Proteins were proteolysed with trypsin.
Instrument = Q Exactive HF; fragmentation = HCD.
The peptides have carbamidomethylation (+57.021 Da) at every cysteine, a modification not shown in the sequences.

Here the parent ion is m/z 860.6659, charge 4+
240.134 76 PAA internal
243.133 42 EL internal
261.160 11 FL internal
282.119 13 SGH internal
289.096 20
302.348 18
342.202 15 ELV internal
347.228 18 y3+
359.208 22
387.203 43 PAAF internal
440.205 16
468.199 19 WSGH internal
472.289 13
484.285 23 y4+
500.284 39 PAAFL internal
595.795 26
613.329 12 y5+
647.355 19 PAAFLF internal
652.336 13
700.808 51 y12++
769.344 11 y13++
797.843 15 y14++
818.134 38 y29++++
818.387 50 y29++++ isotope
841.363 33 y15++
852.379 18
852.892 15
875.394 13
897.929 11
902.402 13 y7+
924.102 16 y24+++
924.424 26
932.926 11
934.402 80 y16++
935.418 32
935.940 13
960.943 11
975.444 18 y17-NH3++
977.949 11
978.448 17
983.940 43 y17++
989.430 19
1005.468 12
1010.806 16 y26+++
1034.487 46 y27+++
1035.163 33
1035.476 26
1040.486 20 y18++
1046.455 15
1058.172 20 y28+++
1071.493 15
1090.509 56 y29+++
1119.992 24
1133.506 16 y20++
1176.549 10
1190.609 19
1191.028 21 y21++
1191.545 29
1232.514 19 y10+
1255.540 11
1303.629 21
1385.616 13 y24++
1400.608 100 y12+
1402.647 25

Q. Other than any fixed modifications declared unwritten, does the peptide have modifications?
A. No modifications to list.

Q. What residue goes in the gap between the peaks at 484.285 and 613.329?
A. The spacing comes out at 129.044. That corresponds to glutamate (E), residue mass 129.043.

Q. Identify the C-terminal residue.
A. That is lysine (K).

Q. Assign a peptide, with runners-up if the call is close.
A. GIPAAFLFNKDGELVWSGHPASNECEEHLSK 0.99